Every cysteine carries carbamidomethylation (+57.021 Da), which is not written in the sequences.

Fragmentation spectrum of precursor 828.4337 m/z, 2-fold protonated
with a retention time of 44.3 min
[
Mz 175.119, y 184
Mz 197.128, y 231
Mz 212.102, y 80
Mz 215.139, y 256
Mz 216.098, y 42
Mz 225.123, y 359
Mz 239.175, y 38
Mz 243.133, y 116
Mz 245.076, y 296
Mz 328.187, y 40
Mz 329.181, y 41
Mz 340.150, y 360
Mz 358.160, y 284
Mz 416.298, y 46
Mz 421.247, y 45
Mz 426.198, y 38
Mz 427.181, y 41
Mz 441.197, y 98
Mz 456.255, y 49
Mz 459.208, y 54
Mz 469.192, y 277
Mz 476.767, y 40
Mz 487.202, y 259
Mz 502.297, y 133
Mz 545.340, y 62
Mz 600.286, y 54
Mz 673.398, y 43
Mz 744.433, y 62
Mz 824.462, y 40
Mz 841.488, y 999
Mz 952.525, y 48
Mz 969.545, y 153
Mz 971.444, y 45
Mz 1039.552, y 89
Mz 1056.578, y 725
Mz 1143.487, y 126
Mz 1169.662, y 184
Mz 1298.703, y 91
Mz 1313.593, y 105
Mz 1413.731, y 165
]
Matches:
* [Acetyl]-SLDEISQPAQELKR (very high)
Precursor error: +0.1 ppm | Share of listed intensity explained: 85% | Backbone bonds with an ion: 11 of 13 | Observed mass: 1654.853 Da
Peak identities:
175.119: y1+
416.298: y3+
545.340: y4+
673.398: y5+
744.433: y6+
841.488: y7+
421.247: y7++
969.545: y8+
1056.578: y9+
1169.662: y10+
1298.703: y11+
1413.731: y12+
243.133: b2+
358.160: b3+
487.202: b4+
600.286: b5+
824.462: y7-NH3+
952.525: y8-NH3+
476.767: y8-NH3++
1039.552: y9-NH3+
225.123: b2-H2O+
340.150: b3-H2O+
469.192: b4-H2O+
215.139: a2+
459.208: a4+
216.098: internal-SQ
245.076: internal-DE
329.181: internal-ISQ
426.198: internal-PAQE

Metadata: Sample from Homo sapiens. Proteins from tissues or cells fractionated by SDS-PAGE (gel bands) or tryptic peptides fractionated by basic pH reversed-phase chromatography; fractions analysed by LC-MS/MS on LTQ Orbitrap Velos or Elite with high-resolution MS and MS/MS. Sample details: clinical group: histologically normal; time: adult; material: testis; extract: SDS-PAGE gel protein fractionation; method: gel fractionation, LTQ Orbitrap Elite; fraction: 05. Digestion: trypsin. Peptide fragmentation: HCD.